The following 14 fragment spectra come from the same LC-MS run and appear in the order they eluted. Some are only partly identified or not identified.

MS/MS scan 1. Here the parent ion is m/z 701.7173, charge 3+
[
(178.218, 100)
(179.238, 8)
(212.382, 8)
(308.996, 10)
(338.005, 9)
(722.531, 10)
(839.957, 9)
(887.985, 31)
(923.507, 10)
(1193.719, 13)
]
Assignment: KEAPPMEK(gg)PEVVKTHLR (very weak) / KEAPPMEKPEVVK(gg)THLR (very weak)
These differ only in where the modification sits.
Assigned peaks (first sequence): b(14)++ 839.957, y(14)++ 887.985, y(15)++ 923.507

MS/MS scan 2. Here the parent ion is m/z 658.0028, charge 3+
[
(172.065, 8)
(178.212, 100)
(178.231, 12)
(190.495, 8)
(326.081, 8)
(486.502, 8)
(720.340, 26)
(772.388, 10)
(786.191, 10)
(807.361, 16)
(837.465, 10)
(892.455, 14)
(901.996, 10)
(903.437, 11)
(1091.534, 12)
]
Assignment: TSTK(gg)LHVGNISPTC(cam)TNK (strong)
Cleavages seen: 4 of 16
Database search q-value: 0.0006
Assigned peaks: y(6)+ 720.340, y(7)+ 807.361, y(15)++ 892.455, y(8)-NH3+ 903.437, y(10)+ 1091.534

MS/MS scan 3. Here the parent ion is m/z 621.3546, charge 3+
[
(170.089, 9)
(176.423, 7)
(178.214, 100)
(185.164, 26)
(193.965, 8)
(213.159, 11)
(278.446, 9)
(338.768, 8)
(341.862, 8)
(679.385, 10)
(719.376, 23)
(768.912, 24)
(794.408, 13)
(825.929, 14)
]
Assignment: LVLVGDGGTGKTTFVK(gg)R (very weak) / LVLVGDGGTGK(gg)TTFVKR (very weak)
These differ only in where the modification sits.
Assigned peaks (first sequence): a(2)+ 185.164, b(2)+ 213.159, y(13)++ 719.376, y(14)++ 768.912

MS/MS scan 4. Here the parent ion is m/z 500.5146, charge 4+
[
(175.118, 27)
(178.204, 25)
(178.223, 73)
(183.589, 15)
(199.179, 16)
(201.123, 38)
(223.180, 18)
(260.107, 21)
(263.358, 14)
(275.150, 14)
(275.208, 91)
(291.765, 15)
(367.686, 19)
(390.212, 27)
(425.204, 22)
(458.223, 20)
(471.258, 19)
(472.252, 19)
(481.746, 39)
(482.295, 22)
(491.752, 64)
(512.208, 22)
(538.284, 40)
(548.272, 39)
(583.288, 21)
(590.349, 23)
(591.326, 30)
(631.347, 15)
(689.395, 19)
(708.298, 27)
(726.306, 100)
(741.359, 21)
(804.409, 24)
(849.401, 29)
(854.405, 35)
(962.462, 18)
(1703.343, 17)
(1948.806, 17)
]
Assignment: DLK(gg)PENILLDDHGHIR (strong)
Cleavages seen: 6 of 15
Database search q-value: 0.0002
Assigned peaks: y(1)+ 175.118, a(2)+ 201.123, y(6)++ 367.686, y(7)++ 425.204, b(3)+ 471.258, y(8)++ 481.746, y(9)++ 538.284, y(7)+ 849.401, y(8)+ 962.462

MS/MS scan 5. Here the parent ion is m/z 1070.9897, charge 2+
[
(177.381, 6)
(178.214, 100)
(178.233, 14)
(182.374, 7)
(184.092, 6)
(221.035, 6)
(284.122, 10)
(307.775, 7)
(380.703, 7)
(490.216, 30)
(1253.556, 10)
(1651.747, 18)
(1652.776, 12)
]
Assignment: LSK(gg)EC(cam)VGPPDPDLEPGETS (weak)
Assigned peaks: int(EPG) 284.122, y(5)+ 490.216, y(12)+ 1253.556, b(14)+ 1651.747

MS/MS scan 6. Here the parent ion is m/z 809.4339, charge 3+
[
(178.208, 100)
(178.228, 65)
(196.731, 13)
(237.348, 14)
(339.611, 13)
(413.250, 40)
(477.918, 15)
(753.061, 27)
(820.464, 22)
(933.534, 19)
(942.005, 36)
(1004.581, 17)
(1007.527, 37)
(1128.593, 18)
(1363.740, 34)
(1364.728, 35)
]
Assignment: GLK(gg)MSATFIGNSTAIQELFKR (strong)
Cleavages seen: 7 of 20
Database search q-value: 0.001
Assigned peaks: b(3)+ 413.250, y(6)+ 820.464, y(7)+ 933.534, y(17)++ 942.005, y(8)+ 1004.581, y(18)++ 1007.527, y(19)++ 1128.593, y(12)+ 1363.740

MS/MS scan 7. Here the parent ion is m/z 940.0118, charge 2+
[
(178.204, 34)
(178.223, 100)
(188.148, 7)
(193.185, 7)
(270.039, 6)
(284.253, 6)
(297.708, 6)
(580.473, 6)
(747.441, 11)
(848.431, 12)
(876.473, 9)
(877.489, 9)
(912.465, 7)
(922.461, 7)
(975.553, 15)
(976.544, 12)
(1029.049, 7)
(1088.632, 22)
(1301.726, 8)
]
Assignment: LTTDFNVIVEALSK(gg)SK (strong) / LTTDFNVIVEALSKSK(gg) (very weak)
These differ only in where the modification sits.
Cleavages seen: 5 of 15
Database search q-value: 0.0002
Assigned peaks (first sequence): y(6)+ 747.441, y(7)+ 876.473, y(8)+ 975.553, y(9)+ 1088.632, y(11)+ 1301.726

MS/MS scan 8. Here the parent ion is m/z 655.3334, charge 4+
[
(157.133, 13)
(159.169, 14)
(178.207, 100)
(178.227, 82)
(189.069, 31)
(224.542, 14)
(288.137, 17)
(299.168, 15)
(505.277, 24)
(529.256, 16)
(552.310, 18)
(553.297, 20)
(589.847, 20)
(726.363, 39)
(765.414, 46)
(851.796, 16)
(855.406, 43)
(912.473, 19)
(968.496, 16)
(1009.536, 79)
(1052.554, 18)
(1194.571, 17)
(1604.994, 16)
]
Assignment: MGVVEC(cam)AK(gg)HELLQPFNVLYEK (strong)
Cleavages seen: 6 of 20
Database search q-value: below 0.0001
Assigned peaks: b(2)+ 189.069, b(3)+ 288.137, y(8)++ 505.277, y(4)+ 552.310, y(6)+ 765.414, y(7)+ 912.473, y(8)+ 1009.536

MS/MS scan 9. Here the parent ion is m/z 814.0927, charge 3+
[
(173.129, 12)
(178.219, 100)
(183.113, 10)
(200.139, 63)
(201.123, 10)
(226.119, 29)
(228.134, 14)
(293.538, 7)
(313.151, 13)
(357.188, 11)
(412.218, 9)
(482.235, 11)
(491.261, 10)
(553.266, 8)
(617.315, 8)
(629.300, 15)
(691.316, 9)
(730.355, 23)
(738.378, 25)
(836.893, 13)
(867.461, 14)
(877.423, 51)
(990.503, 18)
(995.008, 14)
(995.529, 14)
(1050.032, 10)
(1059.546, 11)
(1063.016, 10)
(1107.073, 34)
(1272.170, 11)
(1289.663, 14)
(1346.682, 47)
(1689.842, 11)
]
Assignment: NLPQSVIENVGGK(gg)IFTFGSYR (strong)
Cleavages seen: 8 of 20
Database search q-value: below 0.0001
Assigned peaks: a(2)+ 200.139, int(PQ) 226.119, b(2)+ 228.134, int(PQS) 313.151, int(GGK(gg)) 357.188, int(PQSV) 412.218, y(4)+ 482.235, y(5)+ 629.300, y(6)+ 730.355, y(19)+++ 738.378, y(7)+ 877.423, y(8)+ 990.503, y(18)-NH3++ 1050.032, y(19)++ 1107.073, y(10)+ 1289.663, y(11)+ 1346.682

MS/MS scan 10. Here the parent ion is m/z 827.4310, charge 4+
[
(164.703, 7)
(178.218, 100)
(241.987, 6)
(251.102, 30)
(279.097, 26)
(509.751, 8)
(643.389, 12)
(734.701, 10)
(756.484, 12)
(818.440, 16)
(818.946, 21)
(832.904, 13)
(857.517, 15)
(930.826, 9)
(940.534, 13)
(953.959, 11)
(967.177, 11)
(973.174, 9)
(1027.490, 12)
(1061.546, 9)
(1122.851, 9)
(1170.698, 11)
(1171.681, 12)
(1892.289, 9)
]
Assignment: DYIQSTMETEKTPQGLSNLAK(gg)TIGQVLAR (weak)
Assigned peaks: a(2)+ 251.102, b(2)+ 279.097, y(6)+ 643.389, y(7)+ 756.484, y(8)+ 857.517, y(17)++ 940.534, y(10)+ 1170.698

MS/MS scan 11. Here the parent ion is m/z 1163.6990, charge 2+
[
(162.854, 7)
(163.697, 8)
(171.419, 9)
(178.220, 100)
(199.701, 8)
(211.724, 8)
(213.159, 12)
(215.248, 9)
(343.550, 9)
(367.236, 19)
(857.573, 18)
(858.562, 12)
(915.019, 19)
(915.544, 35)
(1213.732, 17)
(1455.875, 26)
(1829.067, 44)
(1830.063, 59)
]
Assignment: IVATLPYIK(gg)QEVPIIIVFR (strong)
Cleavages seen: 5 of 18
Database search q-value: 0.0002
Assigned peaks: b(2)+ 213.159, b(4)-H2O+ 367.236, y(7)+ 857.573, y(10)+ 1213.732, y(11)+ 1455.875, y(14)+ 1829.067, y(14)+ iso1 1830.063

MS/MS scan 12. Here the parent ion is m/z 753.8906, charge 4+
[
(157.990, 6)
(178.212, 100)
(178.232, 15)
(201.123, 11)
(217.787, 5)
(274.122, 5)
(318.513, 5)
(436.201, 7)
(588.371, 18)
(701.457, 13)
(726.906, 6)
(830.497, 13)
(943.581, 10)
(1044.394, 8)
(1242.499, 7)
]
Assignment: DIQENDEEAVQVK(gg)EQSILELGSLLAK (weak)
Assigned peaks: a(2)+ 201.123, y(6)+ 588.371, y(7)+ 701.457, y(8)+ 830.497, y(9)+ 943.581

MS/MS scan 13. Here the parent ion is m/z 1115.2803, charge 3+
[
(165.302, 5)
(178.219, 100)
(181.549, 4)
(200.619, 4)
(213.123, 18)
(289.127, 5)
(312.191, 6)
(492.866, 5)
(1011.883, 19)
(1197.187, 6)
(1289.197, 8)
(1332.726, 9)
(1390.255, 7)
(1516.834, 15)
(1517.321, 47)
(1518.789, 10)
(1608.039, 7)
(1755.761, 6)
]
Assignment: (ac)-AVVPASLSGQDVGSFAYLTIK(gg)DRIPQILTK (weak)
Assigned peaks: b(2)+ 213.123, b(3)+ 312.191, y(22)++ 1289.197, y(23)++ 1332.726, y(27)++ 1516.834

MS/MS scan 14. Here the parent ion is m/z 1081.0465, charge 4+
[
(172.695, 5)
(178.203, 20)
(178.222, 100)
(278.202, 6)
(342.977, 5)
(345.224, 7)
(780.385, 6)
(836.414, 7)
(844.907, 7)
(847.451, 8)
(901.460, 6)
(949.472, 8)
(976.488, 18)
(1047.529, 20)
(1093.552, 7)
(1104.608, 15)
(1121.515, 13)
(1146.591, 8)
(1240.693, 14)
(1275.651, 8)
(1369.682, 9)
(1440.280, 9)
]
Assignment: HEAGEALGAIGDPEVLEILK(gg)QYSSDPVIEVAETC(cam)QLAVR (strong)
Cleavages seen: 11 of 38
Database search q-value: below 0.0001
Assigned peaks: y(3)+ 345.224, b(16)++ 780.385, b(17)++ 844.907, y(7)+ 847.451, b(18)++ 901.460, b(10)+ 949.472, y(8)+ 976.488, y(9)+ 1047.529, b(12)+ 1121.515, y(10)+ 1146.591, y(11)+ 1275.651

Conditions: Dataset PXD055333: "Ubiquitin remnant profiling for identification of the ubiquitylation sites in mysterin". Organism: Homo sapiens. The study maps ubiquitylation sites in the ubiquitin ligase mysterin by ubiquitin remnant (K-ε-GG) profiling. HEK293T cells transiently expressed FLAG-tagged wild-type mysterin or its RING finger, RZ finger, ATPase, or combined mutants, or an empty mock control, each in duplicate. Sample conditions: strain: HEK293T; material: cells; genotype: mysterin RING finger mutant (H4014N) overexpression; extract: K-ε-GG ubiquitin remnant peptide enrichment. Enzyme: trypsin. The mass spectrometer used was Orbitrap Fusion Lumos, with HCD as the fragmentation method.